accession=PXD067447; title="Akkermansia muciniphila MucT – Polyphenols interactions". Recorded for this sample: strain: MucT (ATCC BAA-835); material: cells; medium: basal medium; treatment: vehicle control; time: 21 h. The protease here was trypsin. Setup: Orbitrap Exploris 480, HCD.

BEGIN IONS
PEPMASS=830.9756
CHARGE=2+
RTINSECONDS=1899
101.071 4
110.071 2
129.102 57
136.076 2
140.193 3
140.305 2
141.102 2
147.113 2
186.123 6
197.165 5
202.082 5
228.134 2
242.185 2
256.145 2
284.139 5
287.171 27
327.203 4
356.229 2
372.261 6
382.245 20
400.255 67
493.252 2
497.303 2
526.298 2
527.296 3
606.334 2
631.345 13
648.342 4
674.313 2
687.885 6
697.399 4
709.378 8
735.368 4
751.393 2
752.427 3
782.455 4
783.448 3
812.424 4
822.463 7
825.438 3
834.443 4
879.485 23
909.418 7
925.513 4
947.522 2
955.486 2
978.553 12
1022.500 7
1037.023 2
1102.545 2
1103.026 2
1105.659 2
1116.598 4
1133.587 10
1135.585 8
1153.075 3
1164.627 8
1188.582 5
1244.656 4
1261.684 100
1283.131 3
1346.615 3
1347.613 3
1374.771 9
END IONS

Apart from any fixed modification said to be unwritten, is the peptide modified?
Negative.

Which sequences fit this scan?
* TGKLPWVGIGWYRK - 90%

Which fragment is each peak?
129.102 → y1-H2O
136.076 → immonium Y
147.113 → y1
186.123 → int(GK)
228.134 → int(GIG)
242.185 → int(KL)
256.145 → int(PW-CO)
284.139 → int(PW)
287.171 → b3
327.203 → int(VGIG)
372.261 → a4
382.245 → b4-H2O
400.255 → b4
497.303 → b5
631.345 → y10++
687.885 → y11++
709.378 → y5
782.455 → b7
822.463 → y6
879.485 → y7
978.553 → y8
1164.627 → y9
1244.656 → y10-NH3
1261.684 → y10
1374.771 → y11
Likely interfering peptide: KMFEDNKLLGNFKLDGISPAPR, 3+, precursor 830.78. Ions: y5 527.296, y7 697.399, y8 812.424, y9 925.513